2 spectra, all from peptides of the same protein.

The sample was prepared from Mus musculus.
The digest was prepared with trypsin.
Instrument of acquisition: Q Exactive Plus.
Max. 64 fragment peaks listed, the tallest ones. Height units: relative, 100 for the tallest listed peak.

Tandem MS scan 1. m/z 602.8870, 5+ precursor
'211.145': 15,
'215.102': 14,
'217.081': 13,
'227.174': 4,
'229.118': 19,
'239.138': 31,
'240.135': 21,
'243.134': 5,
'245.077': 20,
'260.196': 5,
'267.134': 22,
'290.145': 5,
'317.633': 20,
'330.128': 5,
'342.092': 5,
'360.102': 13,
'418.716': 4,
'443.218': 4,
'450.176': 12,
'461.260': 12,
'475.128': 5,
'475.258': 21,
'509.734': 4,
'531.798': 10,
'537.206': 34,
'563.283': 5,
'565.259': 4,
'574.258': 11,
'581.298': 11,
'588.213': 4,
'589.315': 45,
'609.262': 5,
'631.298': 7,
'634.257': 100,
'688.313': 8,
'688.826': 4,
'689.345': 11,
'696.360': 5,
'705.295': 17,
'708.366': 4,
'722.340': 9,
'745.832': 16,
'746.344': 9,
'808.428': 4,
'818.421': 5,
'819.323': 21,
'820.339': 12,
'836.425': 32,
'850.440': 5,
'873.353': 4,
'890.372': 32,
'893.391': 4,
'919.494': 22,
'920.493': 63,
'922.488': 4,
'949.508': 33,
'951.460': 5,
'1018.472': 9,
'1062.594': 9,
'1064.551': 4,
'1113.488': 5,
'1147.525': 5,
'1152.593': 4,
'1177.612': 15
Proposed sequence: VKLDHDGAILDVDEDDIEKANAPSC[Carbamidomethyl]DR
Confidence: 99%
What each peak is: y5 634.26; b11^2+ 589.32; y4 537.21; b9 949.51; b8 836.43; y8 890.37; b9^2+ 475.26; y5^2+ 317.63; int(DE) 245.08; int(LD) 229.12; y6 705.30; y13^2+ 745.83; b11 1177.61; b2-17 211.15; int(DV) 215.10; y3-17^2+ 217.08; int(DED) 360.10; y3 450.18; y10^2+ 574.26; b10^2+ 531.80; y9 1018.47; b10 1062.59; y12^2+ 688.31; y2 290.15; int(DEDD) 475.13; b13^2+ 696.36; b8-18 818.42; int(DVD) 330.13; int(DED-18) 342.09; y10 1147.53; int(IE) 243.13; y9^2+ 509.73; b6 708.37; y10-18^2+ 565.26; b8^2+ 418.72; int(IL) 227.17; y8-17 873.35; a8 808.43

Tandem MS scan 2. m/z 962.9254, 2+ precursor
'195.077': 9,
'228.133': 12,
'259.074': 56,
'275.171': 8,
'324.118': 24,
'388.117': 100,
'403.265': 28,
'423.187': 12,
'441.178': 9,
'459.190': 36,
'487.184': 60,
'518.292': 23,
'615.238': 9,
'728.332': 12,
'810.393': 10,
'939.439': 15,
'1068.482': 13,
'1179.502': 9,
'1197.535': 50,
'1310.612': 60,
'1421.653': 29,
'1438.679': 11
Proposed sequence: [Gln->pyro-Glu]-QM[Oxidation]EVQLEEEYEDKQK
Confidence: 99%
What each peak is: b3 388.12; y10 1310.61; b4 487.18; b2 259.07; y9 1197.54; a4 459.19; y11-17 1421.65; y3 403.27; b3-64 324.12; y4 518.29; y7 939.44; y8 1068.48; int(VQ) 228.13; b6 728.33; b4-64 423.19; y11 1438.68; y6 810.39; b2-64 195.08; b5 615.24; y2 275.17

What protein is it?
Unconventional myosin-XVIIIa (Myo18a, Q9JMH9).